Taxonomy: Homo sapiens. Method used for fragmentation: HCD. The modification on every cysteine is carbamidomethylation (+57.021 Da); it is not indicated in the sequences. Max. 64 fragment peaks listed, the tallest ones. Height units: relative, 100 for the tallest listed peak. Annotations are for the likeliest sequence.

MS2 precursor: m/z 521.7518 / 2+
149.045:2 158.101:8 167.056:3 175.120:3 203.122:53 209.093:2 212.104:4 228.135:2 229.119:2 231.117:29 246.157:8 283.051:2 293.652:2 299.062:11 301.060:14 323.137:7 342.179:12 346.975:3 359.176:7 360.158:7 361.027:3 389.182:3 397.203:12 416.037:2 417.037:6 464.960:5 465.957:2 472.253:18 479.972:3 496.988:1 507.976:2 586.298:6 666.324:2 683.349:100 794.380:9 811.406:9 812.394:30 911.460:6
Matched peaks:
175.120 → y1 +R
246.157 → y2 +A
472.253 → y4 +PE
586.298 → y5 +N
293.652 → y5++
683.349 → y6 +P
342.179 → y6++
812.394 → y7 +Q[Deamidated]
911.460 → y8 +V
231.117 → b2 +MV
360.158 → b3 +Q[Deamidated]
666.324 → y6-NH3
794.380 → y7-H2O
203.122 → a2
212.104 → internal PN
229.119 → internal VQ[Deamidated]
Putative peptide: MVQ[Deamidated]PNPEAR (90%)
Molecular formula: C43H71N13O15S
Calculated mass: 1041.4913 Da
Error: -2.2 ppm
Source protein: Tubby-related protein 3 (TULP3, O75386)
Species: Homo sapiens
Precursor neutral mass: 1041.489 Da
Order not fixed by the main ion series: P6-E7